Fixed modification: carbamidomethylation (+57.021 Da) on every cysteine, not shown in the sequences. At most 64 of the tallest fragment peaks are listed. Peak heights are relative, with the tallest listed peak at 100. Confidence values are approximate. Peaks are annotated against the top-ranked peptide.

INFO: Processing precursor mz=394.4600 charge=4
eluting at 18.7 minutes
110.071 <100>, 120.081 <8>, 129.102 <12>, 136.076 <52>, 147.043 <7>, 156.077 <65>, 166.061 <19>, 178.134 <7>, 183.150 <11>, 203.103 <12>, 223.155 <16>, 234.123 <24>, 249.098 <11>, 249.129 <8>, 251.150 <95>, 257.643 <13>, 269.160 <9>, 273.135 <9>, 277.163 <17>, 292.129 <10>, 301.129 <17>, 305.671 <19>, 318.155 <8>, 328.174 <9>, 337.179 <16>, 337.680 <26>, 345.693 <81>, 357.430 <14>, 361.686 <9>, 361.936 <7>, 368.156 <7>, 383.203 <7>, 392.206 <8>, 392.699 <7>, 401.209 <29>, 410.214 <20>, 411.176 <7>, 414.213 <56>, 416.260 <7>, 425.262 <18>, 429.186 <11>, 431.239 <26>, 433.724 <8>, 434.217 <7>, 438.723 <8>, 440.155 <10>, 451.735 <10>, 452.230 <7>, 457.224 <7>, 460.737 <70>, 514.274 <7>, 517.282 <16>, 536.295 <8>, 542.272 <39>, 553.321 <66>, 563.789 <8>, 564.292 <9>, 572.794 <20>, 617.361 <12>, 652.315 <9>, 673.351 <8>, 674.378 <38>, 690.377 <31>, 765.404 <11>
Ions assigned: 110.07 immonium H | 251.15 b2 | 345.69 y5^2 | 460.74 y7^2 | 553.32 y4 | 156.08 y1 | 414.21 b3 | 136.08 immonium Y | 542.27 b4 | 690.38 y5 | 401.21 y6-H2O^2 | 410.21 y6^2 | 572.79 y9-NH3^2 | 425.26 y3 | 277.16 y4^2 | 301.13 HY internal | 337.18 y5-NH3^2 | 517.28 y8^2 | 223.16 a2 | 429.19 HYQ internal | 292.13 YQ internal | 451.74 y7-H2O^2 | 273.14 HY-CO internal | 269.16 y2 | 536.30 y4-NH3 | 673.35 y5-NH3 | 434.22 b7-H2O^2 | 514.27 a4 | 452.23 y7-H2O^2 isotope | 368.16 TEH internal
Top hit: LHYQLTEHQRIH
Confidence: 99%
Modifications: none
Chemical formula: C70H107N23O19
Calculated mass: 1573.8114 Da
Explained intensity: 69%
Peptide ends: one end was not made by the enzyme

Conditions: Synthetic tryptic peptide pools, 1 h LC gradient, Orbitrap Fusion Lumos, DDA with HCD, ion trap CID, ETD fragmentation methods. Sample conditions: run type: standard; material: synthetic tryptic peptide pool. Fragmentation: HCD. No biological sample was used; the peptides were synthesised.